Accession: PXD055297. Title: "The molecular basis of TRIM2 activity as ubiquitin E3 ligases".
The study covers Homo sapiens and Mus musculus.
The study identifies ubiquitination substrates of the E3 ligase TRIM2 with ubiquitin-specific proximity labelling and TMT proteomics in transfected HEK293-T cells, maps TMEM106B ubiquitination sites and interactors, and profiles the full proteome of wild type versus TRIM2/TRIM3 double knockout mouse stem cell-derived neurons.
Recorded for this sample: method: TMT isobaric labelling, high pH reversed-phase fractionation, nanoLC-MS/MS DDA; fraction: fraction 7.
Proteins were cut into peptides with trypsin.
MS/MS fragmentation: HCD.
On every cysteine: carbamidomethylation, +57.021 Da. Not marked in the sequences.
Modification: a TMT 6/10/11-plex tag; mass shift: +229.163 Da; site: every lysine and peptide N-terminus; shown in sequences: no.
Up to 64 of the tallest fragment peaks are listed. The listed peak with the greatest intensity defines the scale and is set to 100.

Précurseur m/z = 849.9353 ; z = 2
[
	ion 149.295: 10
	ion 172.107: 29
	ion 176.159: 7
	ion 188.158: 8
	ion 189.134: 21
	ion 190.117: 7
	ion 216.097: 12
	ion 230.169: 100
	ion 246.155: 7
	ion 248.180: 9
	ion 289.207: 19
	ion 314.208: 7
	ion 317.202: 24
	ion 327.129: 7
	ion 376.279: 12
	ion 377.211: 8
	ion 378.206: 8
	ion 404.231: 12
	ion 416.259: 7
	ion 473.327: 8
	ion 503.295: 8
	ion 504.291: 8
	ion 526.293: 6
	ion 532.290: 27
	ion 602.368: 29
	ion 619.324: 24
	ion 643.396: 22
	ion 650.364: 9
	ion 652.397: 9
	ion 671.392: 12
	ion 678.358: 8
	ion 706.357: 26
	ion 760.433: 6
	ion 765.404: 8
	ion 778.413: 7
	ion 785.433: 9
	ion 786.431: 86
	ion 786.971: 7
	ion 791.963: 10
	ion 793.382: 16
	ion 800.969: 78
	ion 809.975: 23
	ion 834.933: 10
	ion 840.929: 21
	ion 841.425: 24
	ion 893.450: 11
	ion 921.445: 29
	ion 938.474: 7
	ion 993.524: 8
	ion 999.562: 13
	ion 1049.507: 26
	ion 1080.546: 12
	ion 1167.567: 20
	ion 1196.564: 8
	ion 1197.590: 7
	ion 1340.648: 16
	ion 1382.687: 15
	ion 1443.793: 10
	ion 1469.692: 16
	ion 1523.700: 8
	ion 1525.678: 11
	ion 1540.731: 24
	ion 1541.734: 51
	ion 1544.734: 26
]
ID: SSQSSSQQFSGIGR[+14.0157]
Estimated confidence: probable
Modified residues: methylation on R14
Chemical formula: C67[13C]4H116N21[15N]O26
Error: +1.5 ppm
Intensity explained: 48%
Bonds covered: 13 of 13
Neutral mass: 1697.856 Da
Residues whose order the peaks leave open: none
Peaks accounted for: 172.11 is y1-NH3+, 189.13 is y1+, 230.17 is intact tag, 246.16 is y2+, 289.21 is a1+, 317.20 is b1+, 404.23 is b2+, 416.26 is y4+, 503.30 is y5+, 504.29 is a3+, 532.29 is b3+, 619.32 is b4+, 650.36 is y6+, 678.36 is a5+, 706.36 is b5+, 778.41 is y7+, 793.38 is b6+, 840.93 is prec-H2O++, 841.43 is prec-NH3++, 893.45 is a7+, 921.45 is b7+, 993.52 is y9+, 1049.51 is b8+, 1080.55 is y10+, 1167.57 is y11+, 1196.56 is b9+, 1340.65 is b11+, 1382.69 is y13+